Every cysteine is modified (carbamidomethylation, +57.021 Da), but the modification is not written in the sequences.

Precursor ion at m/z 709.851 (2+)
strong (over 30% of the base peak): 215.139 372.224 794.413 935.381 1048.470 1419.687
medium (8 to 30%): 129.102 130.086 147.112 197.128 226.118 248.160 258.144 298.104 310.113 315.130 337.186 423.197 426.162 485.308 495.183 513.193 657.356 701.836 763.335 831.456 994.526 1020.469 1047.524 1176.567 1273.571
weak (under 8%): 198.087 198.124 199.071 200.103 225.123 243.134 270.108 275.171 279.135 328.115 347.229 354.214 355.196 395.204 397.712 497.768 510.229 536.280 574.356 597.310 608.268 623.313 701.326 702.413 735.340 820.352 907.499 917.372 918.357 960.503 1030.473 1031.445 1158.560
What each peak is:
ion	m/z
y1	147.112
y2	248.160
y3	347.229
y5	574.356
y6	702.413
y7	831.456
y8	960.503
y9	1047.524
y10	1176.567
b2	243.134
y1-H2O	129.102
y1-NH3	130.086
y10-H2O	1158.560
b2-H2O	225.123
a2	215.139
Top hit: EIESEEQNLVTK [confident, 99%]
PTMs: none
Share of listed intensity explained: 18%
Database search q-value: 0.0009
Source protein: Delta(14)-sterol reductase LBR (Lbr, Q3U9G9)
Protein positions: 189-200
Protein's organism: Mus musculus
Neutral mass: 1417.687 Da
Stretches of unproven order: E1-I2, N8-L9

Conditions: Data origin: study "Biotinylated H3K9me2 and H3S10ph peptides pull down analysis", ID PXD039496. Organism of origin: Mus musculus. Experimental condition: strain: EGFP-SSC cell line; material: spermatogonial stem cell lysate; treatment: H3S10ph peptide bait; time: 48 h differentiation co-culture; extract: biotin-streptavidin peptide pull-down, on-bead digest. The sample was digested using trypsin. The mass spectrometer was Orbitrap Fusion Lumos. Note that fragments of known charge are reported as if singly charged.